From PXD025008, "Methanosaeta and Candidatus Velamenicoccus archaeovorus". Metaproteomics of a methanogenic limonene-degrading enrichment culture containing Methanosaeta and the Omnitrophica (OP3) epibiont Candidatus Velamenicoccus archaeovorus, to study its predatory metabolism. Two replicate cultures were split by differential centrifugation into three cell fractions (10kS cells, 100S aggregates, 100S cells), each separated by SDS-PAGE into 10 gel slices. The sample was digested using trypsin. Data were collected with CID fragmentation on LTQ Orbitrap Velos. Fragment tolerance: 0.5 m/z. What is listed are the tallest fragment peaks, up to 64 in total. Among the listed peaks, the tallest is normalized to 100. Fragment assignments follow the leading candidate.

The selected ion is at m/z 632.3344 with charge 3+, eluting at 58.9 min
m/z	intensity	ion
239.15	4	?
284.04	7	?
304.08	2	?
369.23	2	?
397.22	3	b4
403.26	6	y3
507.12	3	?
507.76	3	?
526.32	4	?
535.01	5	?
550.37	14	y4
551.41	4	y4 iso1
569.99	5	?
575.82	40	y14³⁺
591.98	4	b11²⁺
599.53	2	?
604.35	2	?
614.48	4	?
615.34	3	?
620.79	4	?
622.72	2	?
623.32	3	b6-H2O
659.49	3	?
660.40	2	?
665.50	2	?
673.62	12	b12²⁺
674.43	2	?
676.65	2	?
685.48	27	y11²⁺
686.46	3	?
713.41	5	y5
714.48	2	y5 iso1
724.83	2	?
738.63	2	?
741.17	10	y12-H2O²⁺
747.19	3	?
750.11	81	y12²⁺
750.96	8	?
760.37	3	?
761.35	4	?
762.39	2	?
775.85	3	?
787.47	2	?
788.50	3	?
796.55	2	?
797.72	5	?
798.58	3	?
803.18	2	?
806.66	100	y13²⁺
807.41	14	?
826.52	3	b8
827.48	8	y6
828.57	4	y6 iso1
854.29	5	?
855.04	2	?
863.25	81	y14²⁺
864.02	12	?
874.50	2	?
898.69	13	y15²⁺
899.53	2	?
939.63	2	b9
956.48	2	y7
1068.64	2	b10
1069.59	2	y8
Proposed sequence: VAILEDGKLENYFVER - confident, 99%
Error: -1.2 ppm | Explained intensity: 75% | Bonds covered: 11 of 15